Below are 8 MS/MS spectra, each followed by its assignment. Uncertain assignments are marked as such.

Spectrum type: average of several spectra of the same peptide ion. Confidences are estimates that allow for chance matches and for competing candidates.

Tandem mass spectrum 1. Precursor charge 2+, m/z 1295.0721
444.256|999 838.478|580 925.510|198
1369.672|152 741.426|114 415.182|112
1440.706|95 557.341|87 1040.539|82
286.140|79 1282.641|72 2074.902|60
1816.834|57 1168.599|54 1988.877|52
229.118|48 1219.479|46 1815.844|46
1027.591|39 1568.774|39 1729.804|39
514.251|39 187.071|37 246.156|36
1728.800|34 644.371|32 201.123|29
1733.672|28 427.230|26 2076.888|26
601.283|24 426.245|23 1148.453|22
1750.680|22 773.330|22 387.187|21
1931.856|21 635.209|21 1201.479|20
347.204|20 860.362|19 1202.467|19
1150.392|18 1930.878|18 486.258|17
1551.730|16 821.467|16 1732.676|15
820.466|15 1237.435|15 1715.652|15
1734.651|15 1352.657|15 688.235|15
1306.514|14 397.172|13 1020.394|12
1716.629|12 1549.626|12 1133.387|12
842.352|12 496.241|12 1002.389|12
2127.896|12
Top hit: DLGEVSGDSC[+57.0215]QASN[+0.9840]QDSPPSIPTAR (confidence 0.55); or DLGEVSGDSC[+57.0215]Q[+0.9840]ASNQDSPPSIPTAR (confidence 0.40)
The peaks do not settle the modification site.
Marked peaks (first sequence): {"187.071": "GE internal", "201.123": "a2", "229.118": "b2", "246.156": "y2", "286.140": "b3", "347.204": "y3", "387.187": "a4", "397.172": "b4-H2O", "415.182": "b4", "426.245": "y4-H2O", "427.230": "y4-NH3", "444.256": "y4", "486.258": "a5", "496.241": "b5-H2O", "514.251": "b5", "557.341": "y5", "601.283": "b6", "644.371": "y6", "741.426": "y7", "773.330": "b8", "820.466": "y8-H2O", "821.467": "y8-H2O iso1", "838.478": "y8", "842.352": "b9-H2O", "860.362": "b9", "925.510": "y9", "1002.389": "b10-H2O", "1020.394": "b10", "1040.539": "y10", "1148.453": "b11", "1168.599": "y11", "1201.479": "b12-H2O", "1202.467": "b12-NH3", "1219.479": "b12", "1306.514": "b13", "1551.730": "y15-H2O", "1734.651": "b17-NH3", "1931.856": "y18", "1988.877": "y19", "2127.896": "b21-H2O"}

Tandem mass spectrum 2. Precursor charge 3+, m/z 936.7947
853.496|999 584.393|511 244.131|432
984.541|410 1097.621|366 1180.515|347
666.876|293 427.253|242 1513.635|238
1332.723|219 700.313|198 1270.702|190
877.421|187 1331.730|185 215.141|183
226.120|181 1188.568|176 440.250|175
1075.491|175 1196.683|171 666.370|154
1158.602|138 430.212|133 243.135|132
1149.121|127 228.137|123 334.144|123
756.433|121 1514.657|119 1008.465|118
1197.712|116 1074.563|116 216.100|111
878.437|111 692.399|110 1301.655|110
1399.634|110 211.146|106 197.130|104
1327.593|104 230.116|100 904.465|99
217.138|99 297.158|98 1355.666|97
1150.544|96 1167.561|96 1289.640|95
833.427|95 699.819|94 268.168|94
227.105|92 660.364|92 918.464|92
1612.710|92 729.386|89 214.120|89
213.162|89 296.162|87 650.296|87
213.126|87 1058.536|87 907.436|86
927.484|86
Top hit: [+42.0106]-ATPHIN[+0.9840]AEMGDFADVVLMPGDPLRAK (confidence 0.90)
PTMs: acetylation on the N-terminus and deamidation on N6
Order not fixed by the main ion series: A1-E8, G10-D11, G20-D21, P22-K26
Marked peaks: {"211.146": "PL internal", "213.162": "VL internal", "216.100": "b4-H2O++", "334.144": "DFA internal", "427.253": "y8++", "430.212": "b8-H2O++", "584.393": "y5", "699.819": "b13++", "756.433": "y7", "853.496": "y8", "877.421": "b8", "878.437": "b8 iso1", "984.541": "y9", "1008.465": "b9", "1097.621": "y10", "1180.515": "b11", "1196.683": "y11", "1327.593": "b12", "1513.635": "b14", "1514.657": "b14 iso1", "1612.710": "b15"}

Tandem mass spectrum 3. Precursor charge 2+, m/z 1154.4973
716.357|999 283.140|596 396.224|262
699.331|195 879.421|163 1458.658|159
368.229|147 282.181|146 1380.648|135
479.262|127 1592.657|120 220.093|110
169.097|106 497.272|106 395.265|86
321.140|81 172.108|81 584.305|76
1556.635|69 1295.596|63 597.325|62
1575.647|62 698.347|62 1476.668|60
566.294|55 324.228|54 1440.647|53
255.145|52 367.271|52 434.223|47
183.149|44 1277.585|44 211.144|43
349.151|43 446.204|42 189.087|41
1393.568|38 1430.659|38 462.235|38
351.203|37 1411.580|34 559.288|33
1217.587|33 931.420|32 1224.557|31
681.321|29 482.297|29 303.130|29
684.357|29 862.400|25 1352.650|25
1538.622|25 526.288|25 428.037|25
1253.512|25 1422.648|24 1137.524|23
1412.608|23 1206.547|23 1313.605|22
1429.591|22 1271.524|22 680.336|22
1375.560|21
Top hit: APILSDSSC[+57.0215]KSAYPGQITS[+79.9663]N[+0.9840]M (confidence 0.45); or APILSDSSC[+57.0215]KSAYPGQIT[+79.9663]SN[+0.9840]M (confidence 0.45)
The peaks do not settle the modification site.
Marked peaks (first sequence): {"169.097": "b2", "282.181": "b3", "367.271": "a4", "395.265": "b4", "482.297": "b5", "597.325": "b6", "684.357": "b7", "931.420": "b9", "1217.587": "b12", "1352.650": "a13", "1380.648": "b13"}

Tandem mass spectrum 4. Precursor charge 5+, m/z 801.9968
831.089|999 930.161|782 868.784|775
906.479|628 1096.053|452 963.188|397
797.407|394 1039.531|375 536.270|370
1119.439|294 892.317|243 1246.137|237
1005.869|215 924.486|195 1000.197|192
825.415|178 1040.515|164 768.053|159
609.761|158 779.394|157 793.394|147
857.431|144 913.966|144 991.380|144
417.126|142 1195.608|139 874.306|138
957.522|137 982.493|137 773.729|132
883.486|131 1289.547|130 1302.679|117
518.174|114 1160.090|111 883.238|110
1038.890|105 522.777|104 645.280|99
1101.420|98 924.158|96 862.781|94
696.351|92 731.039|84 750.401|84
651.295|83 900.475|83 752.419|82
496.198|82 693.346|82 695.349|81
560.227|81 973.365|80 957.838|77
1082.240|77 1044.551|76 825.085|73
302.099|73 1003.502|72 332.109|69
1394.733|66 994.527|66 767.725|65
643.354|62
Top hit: DAN[+0.9840]DTGSTEVQVALLTAQINHLQGHFAEHKKDHHSR (confidence 0.99)
PTMs: deamidation on N3
Order not fixed by the main ion series: D1-N3, G6-E9, G24-H25, F26-E28, H29-K30, H33-R36
Marked peaks: {"302.099": "b3", "332.109": "N[+0.9840]DT internal", "417.126": "b4", "518.174": "b5", "522.777": "y8++", "536.270": "y4", "651.295": "y5", "693.346": "y17+++", "696.351": "y11++", "731.039": "y18+++", "773.729": "y19+++", "779.394": "y6", "793.394": "y13++", "797.407": "y20+++", "831.089": "y21+++", "857.431": "y14++", "868.784": "y22+++", "874.306": "b9-H2O", "892.317": "b9", "906.479": "y23+++", "913.966": "y15++", "930.161": "y24+++", "963.188": "y25+++", "982.493": "y16++", "991.380": "b10", "1005.869": "y26+++", "1038.890": "y27+++", "1044.551": "y8", "1096.053": "y18++", "1119.439": "b11", "1160.090": "y19++", "1195.608": "y20++", "1246.137": "y21++", "1289.547": "b13", "1302.679": "y22++", "1394.733": "y24++"}

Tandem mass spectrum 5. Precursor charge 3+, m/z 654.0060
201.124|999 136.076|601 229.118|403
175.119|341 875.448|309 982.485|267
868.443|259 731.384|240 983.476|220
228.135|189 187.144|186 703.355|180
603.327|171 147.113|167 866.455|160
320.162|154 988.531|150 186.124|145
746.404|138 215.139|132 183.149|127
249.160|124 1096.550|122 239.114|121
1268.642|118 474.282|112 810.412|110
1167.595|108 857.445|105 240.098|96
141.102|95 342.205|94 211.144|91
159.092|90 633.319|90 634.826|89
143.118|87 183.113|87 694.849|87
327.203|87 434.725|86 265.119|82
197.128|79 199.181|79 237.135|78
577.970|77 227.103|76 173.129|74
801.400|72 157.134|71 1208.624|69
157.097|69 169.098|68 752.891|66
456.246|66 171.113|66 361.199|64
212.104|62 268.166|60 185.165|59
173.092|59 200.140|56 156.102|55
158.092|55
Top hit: DILNVHTAIN[+0.9840]HQEIWR (confidence 0.99)
PTMs: deamidation on N10
Order not fixed by the main ion series: D1-I2
Marked peaks: {"158.092": "y1-NH3", "159.092": "imm W", "173.092": "TA internal", "175.119": "y1", "200.140": "LN-CO internal", "201.124": "a2", "228.135": "LN internal", "229.118": "b2", "237.135": "VH internal", "239.114": "HT internal", "327.203": "LNV internal", "342.205": "b3", "361.199": "y2", "434.725": "y6++", "456.246": "b4", "474.282": "y3", "577.970": "y14+++", "603.327": "y4", "634.826": "y10++", "694.849": "y11-NH3++", "703.355": "y11++", "731.384": "y5", "752.891": "y12++", "801.400": "y13-NH3++", "857.445": "y14-H2O++", "866.455": "y14++", "868.443": "y6", "983.476": "y7", "1096.550": "y8", "1167.595": "y9", "1268.642": "y10"}

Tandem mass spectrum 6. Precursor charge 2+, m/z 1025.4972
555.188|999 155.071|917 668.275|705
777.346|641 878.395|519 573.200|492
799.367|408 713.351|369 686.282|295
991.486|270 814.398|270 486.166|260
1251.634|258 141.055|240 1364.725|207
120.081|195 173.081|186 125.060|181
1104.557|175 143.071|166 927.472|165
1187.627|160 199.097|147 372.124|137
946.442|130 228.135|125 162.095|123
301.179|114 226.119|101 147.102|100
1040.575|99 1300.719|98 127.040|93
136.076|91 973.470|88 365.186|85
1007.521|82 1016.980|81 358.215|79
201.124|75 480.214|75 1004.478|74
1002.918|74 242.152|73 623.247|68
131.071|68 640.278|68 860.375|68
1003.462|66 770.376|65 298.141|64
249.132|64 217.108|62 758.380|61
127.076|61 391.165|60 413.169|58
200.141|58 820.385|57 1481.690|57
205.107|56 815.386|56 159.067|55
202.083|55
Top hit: C[+39.9949]DLNSILFLLTPAEDM[+15.9949]AK (confidence 0.99)
PTMs: cyclised carbamidomethylation on C1 and oxidation on M16
Order not fixed by the main ion series: C1-L3, P12-E14, M16-K18
Marked peaks: {"120.081": "imm F", "200.141": "y2-H2O", "201.124": "y2-NH3", "202.083": "NS internal", "228.135": "LN internal", "298.141": "PAE internal", "365.186": "y3", "372.124": "b3", "413.169": "PAED internal", "480.214": "y4", "486.166": "b4", "555.188": "b5-H2O", "573.200": "b5", "668.275": "b6-H2O", "686.282": "b6", "713.351": "y7-CH4SO", "777.346": "y7", "799.367": "b7", "814.398": "y8-CH4SO", "860.375": "y8-H2O", "878.395": "y8", "927.472": "y9-CH4SO", "946.442": "b8", "973.470": "y9-H2O", "991.486": "y9", "1016.980": "prec-NH3++", "1040.575": "y10-CH4SO", "1104.557": "y10", "1187.627": "y11-CH4SO", "1251.634": "y11", "1300.719": "y12-CH4SO", "1364.725": "y12"}

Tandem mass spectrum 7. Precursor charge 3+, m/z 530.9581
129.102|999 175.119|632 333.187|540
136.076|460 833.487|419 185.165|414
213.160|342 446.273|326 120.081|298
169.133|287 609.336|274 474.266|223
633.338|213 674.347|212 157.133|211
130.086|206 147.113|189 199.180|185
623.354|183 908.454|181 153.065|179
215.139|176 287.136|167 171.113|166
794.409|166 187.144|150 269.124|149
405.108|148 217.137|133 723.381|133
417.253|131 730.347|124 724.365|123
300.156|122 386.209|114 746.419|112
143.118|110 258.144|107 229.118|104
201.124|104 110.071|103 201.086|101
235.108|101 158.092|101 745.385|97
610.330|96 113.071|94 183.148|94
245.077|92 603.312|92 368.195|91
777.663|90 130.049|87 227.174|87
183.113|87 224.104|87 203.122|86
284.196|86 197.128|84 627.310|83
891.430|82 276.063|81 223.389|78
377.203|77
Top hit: ASQVAILNANYIASR (confidence 0.99)
PTMs: none
Order not fixed by the main ion series: A1-Q3, A5-L7, A13-S14
Marked peaks: {"136.076": "imm Y", "158.092": "y1-NH3", "175.119": "y1", "269.124": "b3-H2O", "284.196": "VAI internal", "287.136": "b3", "333.187": "y3", "368.195": "b4-H2O", "386.209": "b4", "446.273": "y4", "609.336": "y5", "610.330": "y5 iso1", "723.381": "y6", "794.409": "y7", "891.430": "y8-NH3", "908.454": "y8"}

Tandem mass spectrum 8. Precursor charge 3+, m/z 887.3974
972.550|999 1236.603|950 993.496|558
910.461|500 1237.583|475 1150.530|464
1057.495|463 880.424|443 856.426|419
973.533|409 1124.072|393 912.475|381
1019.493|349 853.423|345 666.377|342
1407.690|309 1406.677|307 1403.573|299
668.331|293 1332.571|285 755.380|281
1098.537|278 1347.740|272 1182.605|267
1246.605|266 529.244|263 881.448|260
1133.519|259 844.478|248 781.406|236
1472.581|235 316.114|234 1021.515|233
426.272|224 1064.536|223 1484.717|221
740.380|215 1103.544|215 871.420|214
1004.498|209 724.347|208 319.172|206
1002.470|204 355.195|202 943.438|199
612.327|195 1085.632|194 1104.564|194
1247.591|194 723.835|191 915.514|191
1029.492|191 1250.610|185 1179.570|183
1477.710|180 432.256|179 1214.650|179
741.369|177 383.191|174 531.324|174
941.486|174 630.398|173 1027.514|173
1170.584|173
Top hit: DAEYDLVHEMEASLM[+15.9949]ELM[+15.9949]SSSLK (confidence 0.90)
PTMs: oxidation on M15 and oxidation on M18
Order not fixed by the main ion series: D1-A2, Y4-H8, E9-E11, M18-K23
Marked peaks: {"316.114": "b3", "529.244": "y9++", "668.331": "y6", "781.406": "y7", "910.461": "y8", "943.438": "b8", "993.496": "y9-CH4SO", "1057.495": "y9", "1170.584": "y10", "1237.583": "y21++", "1332.571": "b11", "1403.573": "b12", "1472.581": "b13-H2O"}

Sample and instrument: Organism(s): Escherichia coli. Which fragmentation method? HCD.